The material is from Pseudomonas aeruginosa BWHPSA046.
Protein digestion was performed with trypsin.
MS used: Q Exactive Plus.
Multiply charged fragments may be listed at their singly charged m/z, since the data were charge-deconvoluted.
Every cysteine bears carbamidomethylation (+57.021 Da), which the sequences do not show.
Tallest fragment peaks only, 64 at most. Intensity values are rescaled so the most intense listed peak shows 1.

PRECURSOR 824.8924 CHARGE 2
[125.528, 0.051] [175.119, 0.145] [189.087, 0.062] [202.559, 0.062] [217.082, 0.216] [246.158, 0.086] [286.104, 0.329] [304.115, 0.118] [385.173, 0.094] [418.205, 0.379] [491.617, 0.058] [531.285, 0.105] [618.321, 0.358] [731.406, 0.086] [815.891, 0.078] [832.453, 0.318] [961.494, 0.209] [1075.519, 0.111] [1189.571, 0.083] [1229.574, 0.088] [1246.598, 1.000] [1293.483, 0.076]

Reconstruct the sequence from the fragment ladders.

Precursor at m/z 824.8924 and 2+, hence neutral mass 1647.770 Da.

y ladder from the C-terminus, baseline water + proton = 19.018:
y1 175.119: +156.101 = R
y? 418.205: +243.086 = a gap, perhaps D + Q, or E + N, or G + W
y? 531.285: +113.080 = L/I
y? 618.321: +87.036 = S
y? 731.406: +113.085 = L/I
y? 832.453: +101.047 = T
y? 961.494: +129.041 = E
y? 1189.571: +228.077 = a gap, perhaps M + P, or N + N
y? 1246.598: +57.027 = G
From the last y ion to the intact peptide (MH+): 402.18 = unidentified residues

b ladder, read from the N-terminal end, beginning with a proton (1.007):
b2 217.082: +216.075 = a gap, perhaps D + T, or E + S
b3 304.115: +87.033 = S

Given the precursor mass, the b ion at 304.115 and the y ion at 1246.598 break bonds that are 99.07 apart: V

The steps fix <216.075>SVG<228.077>ETLSL<243.086>R, where a mass stands for residues that they leave open. Mass does not tell L from I, so L stands for either.

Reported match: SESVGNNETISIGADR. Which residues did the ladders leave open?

216.075: SE, 216.075 by calculation
228.077: NN, 228.086 by calculation
243.086: GAD, 243.086 by calculation
Calculated mass 1647.770 Da; observed 1647.770 Da.

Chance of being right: 0.99
Matched peaks: 175.119 [y1] | 189.087 [a2] | 217.082 [b2] | 286.104 [b3-H2O] | 304.115 [b3] | 385.173 [b4-H2O] | 418.205 [y4] | 531.285 [y5] | 618.321 [y6] | 731.406 [y7] | 815.891 [p-H2O(2+)] | 832.453 [y8] | 961.494 [y9] | 1189.571 [y11] | 1229.574 [y12-NH3] | 1246.598 [y12]